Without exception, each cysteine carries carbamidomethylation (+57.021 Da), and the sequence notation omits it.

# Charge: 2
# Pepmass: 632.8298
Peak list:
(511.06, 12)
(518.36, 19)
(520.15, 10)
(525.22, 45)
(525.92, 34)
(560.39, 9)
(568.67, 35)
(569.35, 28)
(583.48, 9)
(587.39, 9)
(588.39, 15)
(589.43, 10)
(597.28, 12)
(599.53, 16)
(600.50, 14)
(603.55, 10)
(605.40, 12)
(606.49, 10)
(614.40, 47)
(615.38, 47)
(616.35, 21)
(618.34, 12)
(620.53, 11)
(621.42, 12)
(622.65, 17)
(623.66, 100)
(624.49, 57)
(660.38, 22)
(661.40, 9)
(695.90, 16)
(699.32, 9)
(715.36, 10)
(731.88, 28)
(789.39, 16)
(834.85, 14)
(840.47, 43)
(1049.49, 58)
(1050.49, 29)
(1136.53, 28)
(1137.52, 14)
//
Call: KSPYEGLSAGQK
Probability: 90%
Mods: none
Formula: C55H89N15O19
Monoisotopic mass: 1263.6459 Da
Mass error: -0.7 ppm
Source protein: Mitochondrial import inner membrane translocase subunit Tim21 (CGI_10003269, K1Q484)
Protein's organism: Magallana gigas
Neutral mass: 1263.645 Da
Order not fixed by the main ion series: P3-Y4, L7-K12
Fragment annotation:
- y10^2, 525.22
- y11^2, 568.67
- b5-H2O, 587.39
- b5-NH3, 588.39
- y6, 603.55
- b5, 605.40
- p-H2O^2, 623.66
- y7, 660.38
- y7+i, 661.40
- y8, 789.39
- y10, 1049.49
- y10+i, 1050.49
- y11, 1136.53
- y11+i, 1137.52

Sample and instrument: The origin of the sample is Magallana gigas. The sample: material: gill mitochondria; extract: phosphoprotein-enriched mitochondrial proteins. Enzymatic digestion was performed using trypsin. Fragment m/z values are accurate only to about 0.5.